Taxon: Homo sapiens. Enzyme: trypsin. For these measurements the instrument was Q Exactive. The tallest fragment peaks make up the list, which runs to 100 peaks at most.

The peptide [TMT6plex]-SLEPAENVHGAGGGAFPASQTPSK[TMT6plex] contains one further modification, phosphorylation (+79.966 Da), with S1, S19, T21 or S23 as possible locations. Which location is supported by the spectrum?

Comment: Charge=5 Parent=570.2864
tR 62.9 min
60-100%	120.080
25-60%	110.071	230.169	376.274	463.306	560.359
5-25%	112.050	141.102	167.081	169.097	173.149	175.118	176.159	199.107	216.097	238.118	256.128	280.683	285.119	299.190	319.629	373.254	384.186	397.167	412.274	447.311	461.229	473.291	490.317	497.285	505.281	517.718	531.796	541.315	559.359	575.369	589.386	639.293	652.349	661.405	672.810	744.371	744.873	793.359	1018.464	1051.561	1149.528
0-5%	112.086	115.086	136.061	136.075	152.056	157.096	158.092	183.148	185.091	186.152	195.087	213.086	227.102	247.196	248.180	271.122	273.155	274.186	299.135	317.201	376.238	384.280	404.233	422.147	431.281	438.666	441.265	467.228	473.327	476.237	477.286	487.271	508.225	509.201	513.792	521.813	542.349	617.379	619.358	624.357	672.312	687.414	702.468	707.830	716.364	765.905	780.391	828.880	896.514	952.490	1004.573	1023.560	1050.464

The observation of b1 at 397.167, b3 at 639.293 and b14^2+ at 793.359 is consistent with S1 and inconsistent with S19. Judged by b3 at 639.293, y4 at 661.405 and b14^2+ at 793.359, the fit is to S1 and not to T21. Take y2 at 463.306, y3 at 560.359 and b3 at 639.293: this evidence fits S1 and not S23. Site: S1. Peptide: [TMT6plex]-S[Phospho]LEPAENVHGAGGGAFPASQTPSK[TMT6plex].

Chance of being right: 99%
Fragment annotation: imm H (110.071); imm F (120.080); int(PA-CO) (141.102); int(PS-CO) (157.096); int(PS-H2O) (167.081); int(PA) (169.097); int(PS) (185.091); int(HG) (195.087); int(TP) (199.107); int(SQ) (216.097); int(EP) (227.102); intact tag (230.169); int(PAS-H2O) (238.118); int(PAS) (256.128); y3^2+ (280.683); y1 (376.274); int(PASQ) (384.186); b1 (397.167); b2-H3PO4 (412.274); y2 (463.306); y8-H2O^2+ (513.792); b3-H3PO4 (541.315); y3-H2O (542.349); y3 (560.359); b3 (639.293); y4 (661.405); b10^2+ (672.312); b11^2+ (707.830); b14-H3PO4^2+ (744.371); b14-H3PO4^2+ iso1 (744.873); b14^2+ (793.359); b15^2+ (828.880); b7-H3PO4 (952.490); b7 (1050.464); b8-H3PO4 (1051.561); b8 (1149.528)